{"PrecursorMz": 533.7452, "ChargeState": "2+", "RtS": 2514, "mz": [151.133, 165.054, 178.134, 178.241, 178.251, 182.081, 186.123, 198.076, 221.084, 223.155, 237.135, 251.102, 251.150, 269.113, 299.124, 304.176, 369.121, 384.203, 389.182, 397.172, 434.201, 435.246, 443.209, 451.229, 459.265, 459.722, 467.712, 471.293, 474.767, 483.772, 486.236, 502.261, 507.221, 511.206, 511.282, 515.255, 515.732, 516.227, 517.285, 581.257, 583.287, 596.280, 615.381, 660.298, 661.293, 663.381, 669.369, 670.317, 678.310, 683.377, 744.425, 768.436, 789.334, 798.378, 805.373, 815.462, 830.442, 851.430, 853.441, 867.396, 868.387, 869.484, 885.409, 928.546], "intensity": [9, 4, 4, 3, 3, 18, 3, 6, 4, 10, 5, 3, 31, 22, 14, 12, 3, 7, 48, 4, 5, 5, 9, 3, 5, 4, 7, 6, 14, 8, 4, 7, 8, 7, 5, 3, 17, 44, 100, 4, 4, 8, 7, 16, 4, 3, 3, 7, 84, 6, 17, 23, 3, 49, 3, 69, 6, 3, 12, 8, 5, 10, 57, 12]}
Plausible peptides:
- YPQPPSQSY (confidence 0.98)
Mods: none
Chemical formula: C49H67N11O16
Theoretical neutral mass: 1065.4767 Da
Residues whose order the peaks leave open: Y1-Q3
Annotated peaks:
y1: 182.081
y2-H2O: 251.102
y2: 269.113
b3: 389.182
y3: 397.172
b4: 486.236
y5: 581.257
b5: 583.287
y6-H2O: 660.298
b6: 670.317
y6: 678.310
y7-NH3: 789.334
b7: 798.378
b8-H2O: 867.396
b8-NH3: 868.387
b8: 885.409

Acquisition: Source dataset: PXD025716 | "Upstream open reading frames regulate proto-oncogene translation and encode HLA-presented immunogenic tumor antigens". Material from Homo sapiens was analysed. Experimental condition: material: CD34-enriched hematopoietic progenitor cells from mobilized blood; clinical group: benign (no hematological malignancy); extract: HLA class I peptides (W6/32 immunoaffinity); method: nano-LC-MS/MS, Orbitrap Fusion Lumos, CID, positive. The workflow contained no protease digestion step. Fragmentation | CID.